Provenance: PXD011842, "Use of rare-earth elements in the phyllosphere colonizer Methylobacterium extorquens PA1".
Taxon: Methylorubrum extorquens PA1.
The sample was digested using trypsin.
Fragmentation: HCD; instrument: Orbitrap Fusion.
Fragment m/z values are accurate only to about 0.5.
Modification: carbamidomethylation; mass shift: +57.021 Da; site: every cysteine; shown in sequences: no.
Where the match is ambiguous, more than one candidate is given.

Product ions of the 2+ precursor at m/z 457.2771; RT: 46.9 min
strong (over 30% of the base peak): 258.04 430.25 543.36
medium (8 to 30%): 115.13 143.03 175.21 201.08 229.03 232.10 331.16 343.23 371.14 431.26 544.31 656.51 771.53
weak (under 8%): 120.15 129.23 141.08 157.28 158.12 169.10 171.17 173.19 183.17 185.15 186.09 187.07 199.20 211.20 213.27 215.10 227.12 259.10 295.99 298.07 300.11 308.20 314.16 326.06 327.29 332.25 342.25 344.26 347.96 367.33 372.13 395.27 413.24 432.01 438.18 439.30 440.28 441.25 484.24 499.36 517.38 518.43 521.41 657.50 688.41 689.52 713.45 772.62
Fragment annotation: 115.13 a2+ | 143.03 b2+ | 158.12 y1-NH3+ | 175.21 y1+ | 215.10 y2-NH3+ | 232.10 y2+ | 258.04 b3+ | 314.16 y3-NH3+ | 331.16 y3+ | 371.14 b4+ | 372.13 b4+ M+1 | 430.25 y4+ | 431.26 y4+ M+1 | 484.24 b5+ | 543.36 y5+ | 544.31 y5+ M+1 | 656.51 y6+ | 657.50 y6+ M+1 | 771.53 y7+ | 772.62 y7+ M+1
Possible identities:
1) AADLLVVGR (confidence 99%)
Elemental formula: C40H72N12O12; Calculated mass: 912.5393 Da; Share of listed intensity explained: 73%; Backbone bonds with an ion: 7 of 8; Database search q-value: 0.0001; Measured neutral mass: 912.540 Da